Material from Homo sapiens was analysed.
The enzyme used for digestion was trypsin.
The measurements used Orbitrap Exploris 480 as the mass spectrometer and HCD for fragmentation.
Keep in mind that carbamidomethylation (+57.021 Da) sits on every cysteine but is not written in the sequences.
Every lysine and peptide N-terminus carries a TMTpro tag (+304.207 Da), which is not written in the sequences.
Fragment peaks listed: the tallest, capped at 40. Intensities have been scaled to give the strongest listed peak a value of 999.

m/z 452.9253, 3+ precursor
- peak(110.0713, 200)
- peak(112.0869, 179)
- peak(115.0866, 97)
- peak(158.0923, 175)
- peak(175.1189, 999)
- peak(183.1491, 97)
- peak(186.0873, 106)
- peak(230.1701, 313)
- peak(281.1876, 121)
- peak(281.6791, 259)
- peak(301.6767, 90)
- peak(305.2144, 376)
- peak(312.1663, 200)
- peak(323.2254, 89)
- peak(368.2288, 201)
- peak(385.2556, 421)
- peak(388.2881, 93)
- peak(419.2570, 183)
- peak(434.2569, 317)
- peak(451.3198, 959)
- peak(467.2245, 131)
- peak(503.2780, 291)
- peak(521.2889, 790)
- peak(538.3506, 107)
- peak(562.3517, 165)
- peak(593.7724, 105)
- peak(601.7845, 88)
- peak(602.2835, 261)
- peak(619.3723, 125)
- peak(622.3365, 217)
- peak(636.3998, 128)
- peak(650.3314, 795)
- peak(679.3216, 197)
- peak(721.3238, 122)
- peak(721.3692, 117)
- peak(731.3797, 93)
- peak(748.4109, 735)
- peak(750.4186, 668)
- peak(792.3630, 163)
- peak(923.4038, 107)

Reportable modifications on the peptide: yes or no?
No modification to report.

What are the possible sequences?
- ESEAGQK - fairly high

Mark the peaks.
ion	m/z
y2-NH3++	281.68
tag ion	305.21
b1	434.26
y1	451.32
b2-H2O	503.28
b2	521.29
y2-NH3	562.35
y3-NH3	619.37
a3	622.34
y3	636.40
b3	650.33
b4	721.37

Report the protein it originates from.
Alpha-protein kinase 2 (ALPK2, Q86TB3), residues 2054 to 2060.

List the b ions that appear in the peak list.
b1, b2, b3 and b4.

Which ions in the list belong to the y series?
y1 and y3.